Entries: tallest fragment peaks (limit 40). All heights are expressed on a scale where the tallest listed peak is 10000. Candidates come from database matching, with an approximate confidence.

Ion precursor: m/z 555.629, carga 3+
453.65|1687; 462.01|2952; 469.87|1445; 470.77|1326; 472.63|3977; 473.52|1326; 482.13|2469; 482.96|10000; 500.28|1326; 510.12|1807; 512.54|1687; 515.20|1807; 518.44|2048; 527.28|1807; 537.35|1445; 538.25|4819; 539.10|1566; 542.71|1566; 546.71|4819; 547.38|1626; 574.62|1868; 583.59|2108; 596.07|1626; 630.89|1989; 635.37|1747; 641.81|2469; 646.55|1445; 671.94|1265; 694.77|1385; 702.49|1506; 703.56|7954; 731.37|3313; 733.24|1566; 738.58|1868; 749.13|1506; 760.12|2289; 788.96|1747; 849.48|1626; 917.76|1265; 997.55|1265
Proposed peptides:
1. ADEAITFTLGDGTILK	good
PTMs: none | Calculated monoisotopic mass: 1663.8669 Da | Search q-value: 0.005 | Precursor neutral mass: 1663.865 Da
Peak assignments: 472.63 (b9-H2O²⁺) | 482.13 (b5-H2O or b9²⁺) | 500.28 (b5) | 583.59 (y11²⁺) | 703.56 (b14²⁺ or y7) | 760.12 (b15²⁺) | 849.48 (b8)

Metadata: Species in the dataset: Bathymodiolus thermophilus and Bathymodiolus azoricus. Sample conditions: material: gill tissue. The digest was prepared with trypsin. Fragments were measured at unit resolution, so match them within 0.5 m/z.